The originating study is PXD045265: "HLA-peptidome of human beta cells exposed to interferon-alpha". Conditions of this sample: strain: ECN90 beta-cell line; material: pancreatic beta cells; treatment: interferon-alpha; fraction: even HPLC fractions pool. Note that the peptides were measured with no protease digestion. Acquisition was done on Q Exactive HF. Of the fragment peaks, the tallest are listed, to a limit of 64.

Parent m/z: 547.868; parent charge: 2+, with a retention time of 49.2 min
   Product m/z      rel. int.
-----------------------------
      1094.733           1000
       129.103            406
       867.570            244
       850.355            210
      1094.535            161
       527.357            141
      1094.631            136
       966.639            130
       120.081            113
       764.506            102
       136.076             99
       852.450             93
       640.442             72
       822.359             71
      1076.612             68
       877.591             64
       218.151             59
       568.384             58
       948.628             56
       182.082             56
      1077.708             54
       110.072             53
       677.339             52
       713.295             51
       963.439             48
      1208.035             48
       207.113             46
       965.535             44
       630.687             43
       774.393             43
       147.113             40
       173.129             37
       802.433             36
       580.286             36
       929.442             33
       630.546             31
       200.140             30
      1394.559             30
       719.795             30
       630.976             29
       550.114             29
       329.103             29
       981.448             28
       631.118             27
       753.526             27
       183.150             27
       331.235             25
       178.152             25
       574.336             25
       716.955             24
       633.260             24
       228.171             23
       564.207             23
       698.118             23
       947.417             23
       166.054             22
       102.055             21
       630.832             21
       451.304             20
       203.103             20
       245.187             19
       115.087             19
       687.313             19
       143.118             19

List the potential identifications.
KVNIIPVIAK
ID confidence: 99%

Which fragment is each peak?
129.10 y1-H2O, 147.11 y1, 200.14 y2-H2O, 218.15 y2, 228.17 b2, 331.24 y3, 527.36 y5, 568.38 b5, 640.44 y6, 753.53 y7, 764.51 b7, 867.57 y8, 877.59 b8, 948.63 b9, 966.64 y9, 1094.73 p